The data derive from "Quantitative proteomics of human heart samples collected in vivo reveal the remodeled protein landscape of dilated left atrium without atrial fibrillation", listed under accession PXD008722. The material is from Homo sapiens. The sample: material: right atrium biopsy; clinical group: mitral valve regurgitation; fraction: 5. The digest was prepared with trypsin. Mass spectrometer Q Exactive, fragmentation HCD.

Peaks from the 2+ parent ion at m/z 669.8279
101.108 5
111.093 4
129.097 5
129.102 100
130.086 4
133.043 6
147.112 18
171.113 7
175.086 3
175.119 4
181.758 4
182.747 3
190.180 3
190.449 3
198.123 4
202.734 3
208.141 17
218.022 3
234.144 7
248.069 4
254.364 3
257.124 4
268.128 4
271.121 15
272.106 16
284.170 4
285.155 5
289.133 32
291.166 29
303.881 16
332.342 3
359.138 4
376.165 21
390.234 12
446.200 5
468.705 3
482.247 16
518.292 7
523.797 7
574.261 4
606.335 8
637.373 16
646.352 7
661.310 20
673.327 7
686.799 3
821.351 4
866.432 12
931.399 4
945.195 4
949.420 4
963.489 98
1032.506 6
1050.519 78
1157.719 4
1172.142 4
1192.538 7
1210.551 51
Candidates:
* KC(+57.02)SPGYQQVGSK, probability 0.99
Formula: C56H91N17O19S
Mass error: +1.1 ppm
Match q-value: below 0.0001
Taxon: Homo sapiens
Residues whose order the peaks leave open: G5-Y6
Ions assigned:
m/z 129.10: y(1)-H2O+
m/z 963.49: y(9)+
m/z 1050.52: y(10)+
m/z 1210.55: y(11)+
m/z 289.13: b(2)+
m/z 291.17: y(3)+
m/z 376.17: b(3)+
m/z 661.31: precursor-NH3++
m/z 147.11: y(1)+
m/z 482.25: y(9)++
m/z 272.11: b(2)-NH3+
m/z 271.12: b(2)-H2O+
m/z 390.23: y(4)+
m/z 866.43: y(8)+
m/z 518.29: y(5)+
m/z 646.35: y(6)+
m/z 234.14: y(2)+
m/z 673.33: int PGYQQV
m/z 1192.54: b(11)+
m/z 1032.51: y(10)-H2O+
m/z 133.04: immonium C(cam)
m/z 285.16: int QVG
m/z 101.11: a(1)+
m/z 446.20: int PGYQ
m/z 574.26: int PGYQQ
m/z 248.07: int C(+57.02)S
m/z 821.35: b(7)+
m/z 359.14: b(3)-NH3+
m/z 949.42: b(8)+
m/z 257.12: int QQ
m/z 130.09: y(1)-NH3+
m/z 931.40: b(8)-H2O+